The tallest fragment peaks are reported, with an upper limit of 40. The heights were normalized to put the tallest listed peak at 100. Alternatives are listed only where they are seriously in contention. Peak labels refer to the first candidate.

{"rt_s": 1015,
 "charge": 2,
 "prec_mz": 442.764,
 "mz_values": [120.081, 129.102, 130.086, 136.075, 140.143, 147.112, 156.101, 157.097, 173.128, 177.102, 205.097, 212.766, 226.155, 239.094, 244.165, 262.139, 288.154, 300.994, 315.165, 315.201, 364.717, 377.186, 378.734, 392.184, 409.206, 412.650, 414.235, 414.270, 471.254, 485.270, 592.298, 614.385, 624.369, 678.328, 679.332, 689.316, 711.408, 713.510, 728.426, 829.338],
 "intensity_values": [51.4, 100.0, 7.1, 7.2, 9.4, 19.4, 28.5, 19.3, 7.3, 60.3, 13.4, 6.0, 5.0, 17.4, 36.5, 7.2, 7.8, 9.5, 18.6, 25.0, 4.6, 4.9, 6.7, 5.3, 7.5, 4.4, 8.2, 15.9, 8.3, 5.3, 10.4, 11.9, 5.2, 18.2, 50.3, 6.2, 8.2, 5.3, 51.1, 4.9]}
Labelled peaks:
147.112  y1 +K
244.165  y2 +P
315.201  y3 +A
414.270  y4 +V
614.385  y5 +K(+72.02)
728.426  y6 +N
364.717  y6(2+)
157.097  b2 +GV
471.254  b4 +NK(+72.02)
130.086  y1-NH3
226.155  y2-H2O
711.408  y6-NH3
129.102  a2
315.165  internal NK(+72.02)
414.235  internal VNK(+72.02)
485.270  internal NK(+72.02)VA
Assignment: GVNK(+72.02)VAPK
Confidence: 90%
Alternatives: none found
Modifications: lactylation on K4; Observed mass: 883.513 Da; Stretches of unproven order: G1-V2

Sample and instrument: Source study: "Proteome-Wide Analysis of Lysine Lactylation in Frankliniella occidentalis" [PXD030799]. In terms of species, the sample is from Frankliniella sp. BIOUG14947-G11. Survey of lysine lactylation across the proteome of the western flower thrips, a vector of plant viruses. Whole thrips proteins were digested and lactylated peptides were enriched with an anti-lactyllysine antibody; there are no experimental groups. Digest: trypsin. Spectra from Q Exactive HF, fragmentation method HCD.